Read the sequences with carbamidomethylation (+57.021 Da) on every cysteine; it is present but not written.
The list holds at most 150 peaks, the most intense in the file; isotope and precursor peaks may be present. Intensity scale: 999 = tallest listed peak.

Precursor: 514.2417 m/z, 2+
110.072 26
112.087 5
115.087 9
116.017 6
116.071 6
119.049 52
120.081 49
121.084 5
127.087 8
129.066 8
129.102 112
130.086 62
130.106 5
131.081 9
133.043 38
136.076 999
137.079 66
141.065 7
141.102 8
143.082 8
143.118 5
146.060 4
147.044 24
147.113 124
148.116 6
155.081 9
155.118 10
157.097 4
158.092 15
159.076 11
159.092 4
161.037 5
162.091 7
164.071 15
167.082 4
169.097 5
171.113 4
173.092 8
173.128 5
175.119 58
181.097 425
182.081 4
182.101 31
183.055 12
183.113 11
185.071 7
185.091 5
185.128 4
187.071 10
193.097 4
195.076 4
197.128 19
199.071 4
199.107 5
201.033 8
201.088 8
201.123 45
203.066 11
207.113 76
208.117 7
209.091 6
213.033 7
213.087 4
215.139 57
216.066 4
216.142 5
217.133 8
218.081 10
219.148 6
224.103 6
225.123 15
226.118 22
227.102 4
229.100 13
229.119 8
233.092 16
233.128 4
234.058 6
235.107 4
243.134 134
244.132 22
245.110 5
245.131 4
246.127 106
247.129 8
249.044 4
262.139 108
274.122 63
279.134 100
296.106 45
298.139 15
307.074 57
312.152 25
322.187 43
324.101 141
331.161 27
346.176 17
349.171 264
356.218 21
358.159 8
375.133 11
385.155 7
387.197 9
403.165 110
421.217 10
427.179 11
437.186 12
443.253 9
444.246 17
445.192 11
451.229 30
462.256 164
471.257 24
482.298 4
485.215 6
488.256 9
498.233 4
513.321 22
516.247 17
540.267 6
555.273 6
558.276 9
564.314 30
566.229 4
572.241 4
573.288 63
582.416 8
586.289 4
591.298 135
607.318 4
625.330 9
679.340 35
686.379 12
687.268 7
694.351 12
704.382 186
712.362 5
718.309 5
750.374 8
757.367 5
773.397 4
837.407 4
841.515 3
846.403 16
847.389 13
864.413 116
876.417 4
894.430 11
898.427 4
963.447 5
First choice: YCIEISDK (prob. 99%)
Modifications: only the fixed ones
Elemental formula: C44H70N10O16S
Precursor error: -0.3 ppm
Matched intensity: 65%
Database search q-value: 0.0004
Observed mass: 1026.469 Da
Stretches of unproven order: none
Assigned peaks: [(129.102, "y1-18"), (130.086, "y1-17"), (130.106, "y1-18+i"), (133.043, "imm. C(cam)"), (136.076, "imm. Y"), (137.079, "imm. Y+i"), (147.113, "y1"), (148.116, "y1+i"), (173.128, "int. IS-28"), (183.113, "int. IS-18"), (201.123, "int. IS"), (203.066, "int. SD"), (215.139, "int. IE-28"), (216.142, "int. IE-28+i"), (225.123, "int. IE-18"), (243.134, "int. IE"), (244.132, "y2-18"), (245.110, "y2-17"), (246.127, "int. CI-28"), (247.129, "int. CI-28+i"), (262.139, "y2"), (274.122, "int. CI"), (296.106, "a2"), (324.101, "b2"), (331.161, "y3-18"), (349.171, "y3"), (356.218, "int. IEI"), (385.155, "int. CIE-18"), (403.165, "int. CIE"), (437.186, "b3"), (444.246, "y4-18"), (445.192, "int. EISD"), (462.256, "y4"), (516.247, "int. CIEI"), (566.229, "b4"), (573.288, "y5-18"), (591.298, "y5"), (704.382, "y6"), (846.403, "y7-18"), (847.389, "y7-17"), (864.413, "y7")]

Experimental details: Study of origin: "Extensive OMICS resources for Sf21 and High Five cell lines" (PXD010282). The study's record names Spodoptera frugiperda and Trichoplusia ni. Sample details: strain: Sf21; material: cells; extract: tryptic peptides, high pH reversed-phase prefractionated; method: MaxQuant Andromeda peak list, HCD FTMS. Digestion protease: trypsin. The peak lists were processed by MaxQuant, which moves fragments of known charge to their 1+ m/z.